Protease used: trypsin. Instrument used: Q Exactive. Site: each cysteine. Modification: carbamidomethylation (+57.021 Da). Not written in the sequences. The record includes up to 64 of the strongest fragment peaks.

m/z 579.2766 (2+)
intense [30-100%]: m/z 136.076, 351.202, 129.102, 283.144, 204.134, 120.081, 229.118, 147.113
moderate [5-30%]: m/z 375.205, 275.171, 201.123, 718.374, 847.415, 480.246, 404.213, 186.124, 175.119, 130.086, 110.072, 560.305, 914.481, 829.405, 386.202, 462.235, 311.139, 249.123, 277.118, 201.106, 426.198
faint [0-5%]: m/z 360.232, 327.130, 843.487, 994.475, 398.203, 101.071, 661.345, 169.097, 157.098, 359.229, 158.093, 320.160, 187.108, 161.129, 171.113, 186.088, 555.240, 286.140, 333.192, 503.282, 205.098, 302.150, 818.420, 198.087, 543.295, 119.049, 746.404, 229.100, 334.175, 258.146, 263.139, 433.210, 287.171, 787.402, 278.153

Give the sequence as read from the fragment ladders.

Precursor m/z 579.2766 at 2+ works out to 1156.539 Da neutral mass.

y series, reading in from the C-terminus, initial value water plus a proton (19.018):
y1 147.113: +128.095 = K
y2 204.134: +57.021 = G
y3 275.171: +71.037 = A
y4 404.213: +129.042 = E
y5 503.282: +99.069 = V
y6 560.305: +57.023 = G
y7 661.345: +101.040 = T
y8 718.374: +57.029 = G
y9 847.415: +129.041 = E
y10 994.475: +147.060 = F
MH+ exceeds the last y ion by 163.07, corresponding to Y

We match the spectrum to YFEGTGVEAGK, calculated mass 1156.540 Da.

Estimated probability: 99%
Identified fragments: imm(Y) = 136.08; y1-H2O = 129.10; a2 = 283.14; y2 = 204.13; imm(F) = 120.08; int. VE = 229.12; y1 = 147.11; y3 = 275.17; int. VE-CO = 201.12; y8 = 718.37; y9 = 847.42; y4 = 404.21; y2-H2O = 186.12; y1-NH3 = 130.09; y6 = 560.31; y9-H2O = 829.41; y4-H2O = 386.20; b2 = 311.14; int. FE-CO = 249.12; int. FE = 277.12; y10 = 994.48; y7 = 661.35; int. GV = 157.10; y2-NH3 = 187.11; int. GVE = 286.14; y5 = 503.28; y3-NH3 = 258.15